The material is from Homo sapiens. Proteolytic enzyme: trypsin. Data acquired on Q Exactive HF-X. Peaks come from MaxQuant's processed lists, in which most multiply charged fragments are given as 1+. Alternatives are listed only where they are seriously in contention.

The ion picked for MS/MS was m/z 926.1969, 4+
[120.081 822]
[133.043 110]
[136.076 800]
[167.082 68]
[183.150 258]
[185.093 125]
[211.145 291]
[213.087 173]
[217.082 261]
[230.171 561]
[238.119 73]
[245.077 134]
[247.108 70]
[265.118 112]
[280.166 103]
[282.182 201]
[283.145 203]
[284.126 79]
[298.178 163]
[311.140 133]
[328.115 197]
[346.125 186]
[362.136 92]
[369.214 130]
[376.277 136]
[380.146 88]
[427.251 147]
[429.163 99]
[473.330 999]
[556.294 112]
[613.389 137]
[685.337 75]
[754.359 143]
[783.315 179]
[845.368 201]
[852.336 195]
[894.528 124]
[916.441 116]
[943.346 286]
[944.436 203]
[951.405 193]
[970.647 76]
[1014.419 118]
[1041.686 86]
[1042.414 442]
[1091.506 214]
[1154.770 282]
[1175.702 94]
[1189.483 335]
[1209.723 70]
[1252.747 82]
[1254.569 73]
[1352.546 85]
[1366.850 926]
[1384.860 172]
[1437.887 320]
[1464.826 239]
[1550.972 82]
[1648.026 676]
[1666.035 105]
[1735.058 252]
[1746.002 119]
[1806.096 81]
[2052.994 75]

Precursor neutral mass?
That works out to 3700.758 Da: (m/z − 1.00728) × 4.

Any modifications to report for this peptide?
Yes. The peptide carries the following: a TMT 6/10/11-plex tag on the N-terminus, phosphorylation on S3, carbamidomethylation on C6, a TMT 6/10/11-plex tag on K23, phosphorylation on S25 and a TMT 6/10/11-plex tag on K27.

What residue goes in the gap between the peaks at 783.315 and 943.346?
The gap comes to 160.031. The residue that fits is cysteine (C) with carbamidomethylation, residue mass 160.031.

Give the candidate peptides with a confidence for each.
[+229.1629]-AGS[+79.9663]EEC[+57.0215]VFYTDETASPLAPDLAK[+229.1629]AS[+79.9663]PK[+229.1629]
Match probability: 0.99

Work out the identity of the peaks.
120.081 (F immonium), 133.043 (C(cam) immonium), 136.076 (Y immonium), 167.082 (int(SP-H2O)), 183.150 (int(PL-CO)), 185.093 (int(SP)), 211.145 (int(PL)), 213.087 (int(PD)), 217.082 (int(TD)), 230.171 (intact tag), 245.077 (int(DE)), 247.108 (int(YT-H2O)), 265.118 (int(YT)), 280.166 (int(SPL-H2O)), 282.182 (int(PLA)), 283.145 (int(FY-CO)), 284.126 (int(APD)), 298.178 (int(SPL)), 311.140 (int(FY)), 328.115 (int(TDE-H2O)), 346.125 (int(TDE)), 362.136 (int(YTD-H2O)), 369.214 (int(ASPL)), 376.277 (y1), 380.146 (int(YTD)), 427.251 (b3-H3PO4), 473.330 (y2), 556.294 (b4-H3PO4), 613.389 (y4-H3PO4), 685.337 (b5-H3PO4), 783.315 (b5), 845.368 (b6-H3PO4), 943.346 (b6), 944.436 (b7-H3PO4), 970.647 (y5-H3PO4), 1014.419 (a7), 1041.686 (y6-H3PO4), 1042.414 (b7), 1091.506 (b8-H3PO4), 1154.770 (y7-H3PO4), 1189.483 (b8), 1252.747 (y7), 1254.569 (b9-H3PO4), 1352.546 (b9), 1366.850 (y9-H3PO4), 1437.887 (y10-H3PO4), 1464.826 (y9), 1550.972 (y11-H3PO4), 1648.026 (y12-H3PO4), 1735.058 (y13-H3PO4), 1746.002 (y12), 1806.096 (y14-H3PO4)

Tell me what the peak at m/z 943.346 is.
m/z 943.346 corresponds to b6, i.e. the first 6 residues (AGSEEC), charge 1+.